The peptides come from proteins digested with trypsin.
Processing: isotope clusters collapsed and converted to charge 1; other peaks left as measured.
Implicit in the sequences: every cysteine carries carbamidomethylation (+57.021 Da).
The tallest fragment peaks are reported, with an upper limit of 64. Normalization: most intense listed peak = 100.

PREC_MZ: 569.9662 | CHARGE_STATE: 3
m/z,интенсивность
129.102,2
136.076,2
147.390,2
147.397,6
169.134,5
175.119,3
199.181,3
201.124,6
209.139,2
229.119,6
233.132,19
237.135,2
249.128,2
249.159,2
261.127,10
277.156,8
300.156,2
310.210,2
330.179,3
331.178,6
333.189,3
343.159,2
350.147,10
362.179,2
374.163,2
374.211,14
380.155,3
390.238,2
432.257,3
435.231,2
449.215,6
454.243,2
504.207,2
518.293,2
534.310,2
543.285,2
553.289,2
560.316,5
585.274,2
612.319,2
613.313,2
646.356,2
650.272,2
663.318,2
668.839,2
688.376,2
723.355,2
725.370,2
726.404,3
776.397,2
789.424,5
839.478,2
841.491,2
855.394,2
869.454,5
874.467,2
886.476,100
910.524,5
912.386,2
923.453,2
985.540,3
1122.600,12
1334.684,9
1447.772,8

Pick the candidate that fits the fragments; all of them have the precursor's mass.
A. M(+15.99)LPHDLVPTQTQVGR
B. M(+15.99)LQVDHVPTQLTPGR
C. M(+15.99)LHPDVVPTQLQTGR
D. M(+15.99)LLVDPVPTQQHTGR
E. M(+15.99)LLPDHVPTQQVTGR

Select E (M(+15.99)LLPDHVPTQQVTGR). A count of matched b and y ions gives 10 for A, 3 for B, 4 for C, 6 for D and 15 for E.

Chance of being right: 99%
Explained peaks:
mz,ion
175.12,y1
201.12,int(VT)
209.14,int(HV-28)
233.13,a2
237.14,int(HV)
261.13,b2
333.19,y3
350.15,int(PDH)
362.18,b6^2+
374.21,b3
432.26,y4
435.23,y8-17^2+
449.22,int(PDHV)
543.29,y5-17
553.29,y10-17^2+
560.32,y5
688.38,y6
723.36,b6
789.42,y7
869.45,y8-17
886.48,y8
985.54,y9
1122.60,y10
1334.68,y12
1447.77,y13